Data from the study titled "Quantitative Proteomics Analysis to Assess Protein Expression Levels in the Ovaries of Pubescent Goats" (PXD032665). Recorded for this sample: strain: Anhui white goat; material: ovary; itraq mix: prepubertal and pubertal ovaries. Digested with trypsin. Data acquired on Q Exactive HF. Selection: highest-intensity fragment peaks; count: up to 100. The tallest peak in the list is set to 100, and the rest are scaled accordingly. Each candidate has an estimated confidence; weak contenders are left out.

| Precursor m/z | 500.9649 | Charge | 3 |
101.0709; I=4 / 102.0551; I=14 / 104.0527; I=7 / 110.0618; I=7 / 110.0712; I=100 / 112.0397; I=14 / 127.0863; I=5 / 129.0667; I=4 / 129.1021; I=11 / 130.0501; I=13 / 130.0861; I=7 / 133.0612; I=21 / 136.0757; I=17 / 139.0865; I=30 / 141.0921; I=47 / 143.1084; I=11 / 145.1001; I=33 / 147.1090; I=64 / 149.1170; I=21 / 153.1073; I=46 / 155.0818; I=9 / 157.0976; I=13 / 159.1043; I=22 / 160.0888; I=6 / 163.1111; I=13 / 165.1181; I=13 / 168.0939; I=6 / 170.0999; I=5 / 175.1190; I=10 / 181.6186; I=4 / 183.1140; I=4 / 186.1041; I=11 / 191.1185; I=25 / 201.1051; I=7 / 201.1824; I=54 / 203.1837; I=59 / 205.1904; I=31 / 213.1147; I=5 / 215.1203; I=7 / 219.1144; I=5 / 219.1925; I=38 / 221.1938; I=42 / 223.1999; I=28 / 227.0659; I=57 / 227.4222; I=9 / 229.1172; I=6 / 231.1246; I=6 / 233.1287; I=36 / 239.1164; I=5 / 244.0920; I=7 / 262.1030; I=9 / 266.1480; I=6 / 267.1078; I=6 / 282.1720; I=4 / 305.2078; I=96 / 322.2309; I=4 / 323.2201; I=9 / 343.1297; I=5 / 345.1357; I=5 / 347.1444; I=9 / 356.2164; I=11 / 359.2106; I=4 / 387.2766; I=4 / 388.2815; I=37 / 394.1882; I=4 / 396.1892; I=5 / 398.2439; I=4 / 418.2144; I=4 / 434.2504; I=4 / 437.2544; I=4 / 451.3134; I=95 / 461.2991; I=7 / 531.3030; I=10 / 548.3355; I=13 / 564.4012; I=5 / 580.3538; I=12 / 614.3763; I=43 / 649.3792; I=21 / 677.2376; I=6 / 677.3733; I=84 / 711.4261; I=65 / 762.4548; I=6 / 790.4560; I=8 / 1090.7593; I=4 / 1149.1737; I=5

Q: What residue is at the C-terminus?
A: K, lysine.

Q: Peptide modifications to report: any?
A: Yes, modified as follows: acetylation on the N-terminus, an iTRAQ 8-plex tag on K3 and an iTRAQ 8-plex tag on K7.

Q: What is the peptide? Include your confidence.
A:
#1 [+42.0106]-SDK[+304.2054]LPYK[+304.2054] (confidence 0.90)

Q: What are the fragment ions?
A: 451.31 -> y1 | 614.38 -> y2 | 711.43 -> y3 | 356.22 -> y3(2+) | 130.05 -> b1 | 677.37 -> b3 | 790.46 -> b4 | 227.07 -> b2-H2O | 102.06 -> a1 | 649.38 -> a3 | 762.45 -> a4 | 136.08 -> imm. Y | 305.21 -> whole tag

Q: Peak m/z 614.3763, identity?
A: The ion y2 accounts for m/z 614.3763: the last 2 residues (YK), charge 1+.

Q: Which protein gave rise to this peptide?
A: Adenosylhomocysteinase (A0A8C2R839), residues 2 to 8 (shared; other genes: 1).

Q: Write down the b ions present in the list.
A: b1, b3 and b4.